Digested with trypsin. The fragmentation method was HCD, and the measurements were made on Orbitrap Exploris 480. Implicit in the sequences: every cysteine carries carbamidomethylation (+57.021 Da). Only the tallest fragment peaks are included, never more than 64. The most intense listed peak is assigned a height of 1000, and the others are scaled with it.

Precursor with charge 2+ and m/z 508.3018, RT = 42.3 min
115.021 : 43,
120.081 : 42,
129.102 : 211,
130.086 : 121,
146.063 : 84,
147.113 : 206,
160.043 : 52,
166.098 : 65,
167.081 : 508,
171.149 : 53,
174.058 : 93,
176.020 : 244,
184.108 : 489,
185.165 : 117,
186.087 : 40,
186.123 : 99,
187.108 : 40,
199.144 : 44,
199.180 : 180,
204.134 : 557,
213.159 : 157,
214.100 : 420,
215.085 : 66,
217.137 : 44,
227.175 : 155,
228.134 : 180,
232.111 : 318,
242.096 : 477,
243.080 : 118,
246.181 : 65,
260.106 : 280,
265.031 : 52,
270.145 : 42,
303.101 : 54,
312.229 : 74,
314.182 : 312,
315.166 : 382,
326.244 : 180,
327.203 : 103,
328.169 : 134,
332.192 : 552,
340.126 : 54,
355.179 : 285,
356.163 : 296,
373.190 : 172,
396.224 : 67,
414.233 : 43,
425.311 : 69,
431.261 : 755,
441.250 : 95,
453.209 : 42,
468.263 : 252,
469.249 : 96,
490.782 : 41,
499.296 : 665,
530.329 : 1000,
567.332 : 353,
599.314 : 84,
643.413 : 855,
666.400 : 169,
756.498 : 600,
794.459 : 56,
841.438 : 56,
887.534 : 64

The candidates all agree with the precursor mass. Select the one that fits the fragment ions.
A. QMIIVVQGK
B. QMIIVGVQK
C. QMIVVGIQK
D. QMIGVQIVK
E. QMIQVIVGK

Answer: A
How many b and y ions does each candidate match? 10 for A, 8 for B, 6 for C, 7 for D and 7 for E.

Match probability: 99%
Fragment annotation:
147.113 → y1
204.134 → y2
332.192 → y3
431.261 → y4
530.329 → y5
643.413 → y6
756.498 → y7
887.534 → y8
260.106 → b2
373.190 → b3
129.102 → y1-H2O
130.086 → y1-NH3
186.123 → y2-H2O
187.108 → y2-NH3
314.182 → y3-H2O
315.166 → y3-NH3
414.233 → y4-NH3
242.096 → b2-H2O
243.080 → b2-NH3
355.179 → b3-H2O
356.163 → b3-NH3
468.263 → b4-H2O
469.249 → b4-NH3
567.332 → b5-H2O
666.400 → b6-H2O
794.459 → b7-H2O
232.111 → a2
499.296 → prec-H2O 2+
171.149 → int. VV-CO
185.165 → int. IV-CO
186.087 → int. QG
199.144 → int. VV
199.180 → int. II-CO
213.159 → int. IV
227.175 → int. II
228.134 → int. VQ
312.229 → int. IVV
326.244 → int. IIV
327.203 → int. VVQ
425.311 → int. IIVV